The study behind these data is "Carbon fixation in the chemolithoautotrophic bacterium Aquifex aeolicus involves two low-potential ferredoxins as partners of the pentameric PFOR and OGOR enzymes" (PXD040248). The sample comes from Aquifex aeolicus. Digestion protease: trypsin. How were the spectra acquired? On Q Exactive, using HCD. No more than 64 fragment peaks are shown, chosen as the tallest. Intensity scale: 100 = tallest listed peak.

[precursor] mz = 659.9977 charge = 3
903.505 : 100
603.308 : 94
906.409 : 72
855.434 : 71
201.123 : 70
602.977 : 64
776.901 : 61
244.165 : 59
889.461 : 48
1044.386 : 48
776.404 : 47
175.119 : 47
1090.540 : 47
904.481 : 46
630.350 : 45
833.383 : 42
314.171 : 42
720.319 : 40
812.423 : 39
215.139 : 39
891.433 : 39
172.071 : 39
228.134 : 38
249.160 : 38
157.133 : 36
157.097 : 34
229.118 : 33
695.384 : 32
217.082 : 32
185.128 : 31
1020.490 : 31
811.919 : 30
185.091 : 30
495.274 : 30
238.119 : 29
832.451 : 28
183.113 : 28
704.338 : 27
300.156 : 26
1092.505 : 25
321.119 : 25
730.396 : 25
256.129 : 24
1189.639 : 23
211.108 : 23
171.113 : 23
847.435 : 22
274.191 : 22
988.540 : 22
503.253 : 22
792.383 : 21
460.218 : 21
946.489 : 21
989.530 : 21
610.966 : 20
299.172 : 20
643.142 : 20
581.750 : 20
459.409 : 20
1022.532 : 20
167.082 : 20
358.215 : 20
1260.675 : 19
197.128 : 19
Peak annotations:
* 244.165 = y2 +PK
* 358.215 = y3 +N
* 495.274 = y4 +H
* 695.384 = y6 +SL
* 832.451 = y7 +H
* 889.461 = y8 +G
* 988.540 = y9 +V
* 630.350 = y12 2+ +ASL
* 776.404 = y14 2+ +YE
* 811.919 = y15 2+ +A
* 855.434 = y16 2+ +S
* 602.977 = y17 3+ +P
* 172.071 = b2 +GN
* 238.119 = PSA-H2O internal
* 256.129 = PSA internal
* 603.308 = y17 3+ iso1
* 776.901 = y14 2+ iso1
* 812.423 = y15 2+ iso1
Peptide candidates: {"GNPSAYEASLVGHSLHNPK": 0.99}
Modified residues: none | Molecular formula: C86H132N26O28 | Mass error: +0.4 ppm | Cleavages seen: 12 of 18 | Source protein: Hydrogenase large subunit (mbhL2, O67092) | Position in protein: 513-531 | Organism: Aquifex aeolicus | Precursor neutral mass: 1976.971 Da | Residues the ladder does not order: G1-N2, Y6-E7, A8-L10, S14-L15, P18-K19